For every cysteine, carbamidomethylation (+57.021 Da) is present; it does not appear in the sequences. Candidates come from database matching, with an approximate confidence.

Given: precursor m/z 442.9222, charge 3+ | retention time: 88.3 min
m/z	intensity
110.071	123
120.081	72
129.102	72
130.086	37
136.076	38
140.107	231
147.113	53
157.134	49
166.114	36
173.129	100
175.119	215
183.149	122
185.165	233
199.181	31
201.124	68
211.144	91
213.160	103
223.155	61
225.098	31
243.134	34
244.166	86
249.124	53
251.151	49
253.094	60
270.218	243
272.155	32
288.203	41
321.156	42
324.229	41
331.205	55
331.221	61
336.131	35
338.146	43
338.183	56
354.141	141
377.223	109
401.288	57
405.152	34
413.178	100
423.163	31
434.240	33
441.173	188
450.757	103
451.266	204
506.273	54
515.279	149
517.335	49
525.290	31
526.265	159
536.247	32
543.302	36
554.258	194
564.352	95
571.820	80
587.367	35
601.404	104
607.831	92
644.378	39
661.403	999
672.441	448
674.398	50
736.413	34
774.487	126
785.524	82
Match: K[Propionyl]IEFPLPDRR
Certainty: 90%
Modifications: propionylation on K1
Formula: C61H99N17O16
Precursor error: -0.6 ppm
Intensity explained: 20%
Cleavages seen: 7 of 9
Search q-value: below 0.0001
Protein: 26S proteasome regulatory subunit 6B (PSMC4, P43686)
Taxon: Homo sapiens
Measured neutral mass: 1325.745 Da
Order taken from the database: P5-L6, P7-D8
Peak annotations: 175.119 -> y1, 331.221 -> y2, 166.114 -> y2^2, 543.302 -> y4, 272.155 -> y4^2, 377.223 -> y6^2, 450.757 -> y7^2, 515.279 -> y8^2, 571.820 -> y9^2, 525.290 -> y4-H2O, 736.413 -> y6-NH3, 506.273 -> y8-H2O^2, 157.134 -> a1, 270.218 -> a2, 120.081 -> imm(F)

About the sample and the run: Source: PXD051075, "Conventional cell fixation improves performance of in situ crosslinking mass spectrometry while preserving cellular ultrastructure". Species listed for the study: Escherichia coli and Homo sapiens. Experimental condition: strain: A549; material: cells; treatment: no fixation; dose: 1 mM labeling reagent; time: 30 min labeling; medium: Ham's F-12K with 10% FBS. Proteins were cut into peptides with trypsin. Peptides were fragmented with HCD and the spectra were recorded on Orbitrap Eclipse.